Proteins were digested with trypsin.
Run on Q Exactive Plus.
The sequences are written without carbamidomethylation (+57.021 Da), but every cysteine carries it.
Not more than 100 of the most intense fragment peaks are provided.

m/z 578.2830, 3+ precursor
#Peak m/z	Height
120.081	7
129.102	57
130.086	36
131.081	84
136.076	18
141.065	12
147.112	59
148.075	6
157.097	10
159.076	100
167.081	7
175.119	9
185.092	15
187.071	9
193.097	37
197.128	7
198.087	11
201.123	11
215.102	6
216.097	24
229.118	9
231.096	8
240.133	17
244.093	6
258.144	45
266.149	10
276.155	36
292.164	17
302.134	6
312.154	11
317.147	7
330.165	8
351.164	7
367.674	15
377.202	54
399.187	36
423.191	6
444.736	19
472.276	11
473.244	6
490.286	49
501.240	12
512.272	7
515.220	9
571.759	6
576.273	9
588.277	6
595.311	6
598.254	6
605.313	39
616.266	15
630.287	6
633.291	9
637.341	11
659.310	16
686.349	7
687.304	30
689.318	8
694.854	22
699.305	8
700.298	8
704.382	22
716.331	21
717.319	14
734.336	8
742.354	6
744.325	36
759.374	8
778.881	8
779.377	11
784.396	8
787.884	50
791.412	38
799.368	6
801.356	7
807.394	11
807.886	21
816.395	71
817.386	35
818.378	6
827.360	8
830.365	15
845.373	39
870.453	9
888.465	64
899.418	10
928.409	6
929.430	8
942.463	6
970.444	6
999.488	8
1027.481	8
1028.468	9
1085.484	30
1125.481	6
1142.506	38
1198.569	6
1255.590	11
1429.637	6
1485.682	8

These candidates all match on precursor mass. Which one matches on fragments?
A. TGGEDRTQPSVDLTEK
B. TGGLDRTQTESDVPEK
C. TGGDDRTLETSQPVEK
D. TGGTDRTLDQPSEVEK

The peptide is TGGEDRTQPSVDLTEK (A).

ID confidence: 0.99
Matched peaks: y1-H2O 129.102, y1-NH3 130.086, a2 131.081, b2-H2O 141.065, y1 147.112, internal-PS-CO 157.097, b2 159.076, internal-PS-H2O 167.081, internal-PS 185.092, internal-GE 187.071, b3-H2O 198.087, internal-DL-CO 201.123, internal-VD 215.102, b3 216.097, internal-DL 229.118, internal-TE 231.096, internal-GGE 244.093, y2-H2O 258.144, y2 276.155, internal-SVD 302.134, internal-DLT-H2O 312.154, internal-DLT 330.165, y3 377.202, internal-PSVD 399.187, b8++ 423.191, y8++ 444.736, y4-H2O 472.276, y4 490.286, internal-DRTQ 501.240, internal-PSVDL 512.272, b6-H2O 598.254, y5 605.313, b6 616.266, y11++ 637.341, a7 689.318, y12++ 694.854, b7-H2O 699.305, y6 704.382, b7 717.319, y13++ 759.374, y14-H2O++ 778.881, y14-NH3++ 779.377, y14++ 787.884, y7 791.412, y15-H2O++ 807.394, y15-NH3++ 807.886, y15++ 816.395, b8-H2O 827.360, b8 845.373, y8-H2O 870.453, y8 888.465, y9-NH3 999.488